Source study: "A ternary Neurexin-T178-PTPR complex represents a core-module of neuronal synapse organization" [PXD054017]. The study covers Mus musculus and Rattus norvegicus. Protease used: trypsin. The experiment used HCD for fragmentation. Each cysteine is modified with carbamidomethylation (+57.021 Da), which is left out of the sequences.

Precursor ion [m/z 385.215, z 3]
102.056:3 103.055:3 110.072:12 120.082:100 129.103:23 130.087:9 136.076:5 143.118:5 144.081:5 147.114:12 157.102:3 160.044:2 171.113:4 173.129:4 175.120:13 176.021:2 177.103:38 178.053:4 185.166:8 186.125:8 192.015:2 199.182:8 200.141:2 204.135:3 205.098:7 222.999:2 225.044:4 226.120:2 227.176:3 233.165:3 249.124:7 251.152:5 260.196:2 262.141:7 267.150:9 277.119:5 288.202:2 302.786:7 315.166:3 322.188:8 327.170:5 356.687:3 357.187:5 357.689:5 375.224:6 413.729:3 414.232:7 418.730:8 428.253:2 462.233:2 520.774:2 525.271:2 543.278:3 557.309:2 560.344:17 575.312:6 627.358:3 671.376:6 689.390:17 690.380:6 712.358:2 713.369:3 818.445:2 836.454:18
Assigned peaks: 102.056: immonium E; 120.082: immonium F; 129.103: y1-H2O; 130.087: y1-NH3; 143.118: a2; 147.114: y1; 171.113: b2; 177.103: GF-CO internal; 186.125: GK internal; 205.098: GF internal; 249.124: FE-CO internal; 262.141: y2; 277.119: FE internal; 315.166: EGK internal; 375.224: y3; 418.730: y7++; 428.253: EGKL internal; 462.233: FEGK internal; 520.774: y9++; 560.344: y5; 671.376: y6-H2O; 689.390: y6; 818.445: y7-H2O; 836.454: y7
Leading candidate: LGFFEGKLDK [0.99]
Theoretical neutral mass: 1152.6179 Da
Intensity explained: 63%
Bond coverage: 8 of 9
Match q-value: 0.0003
Measured neutral mass: 1152.623 Da
Residues the ladder does not order: G6-K7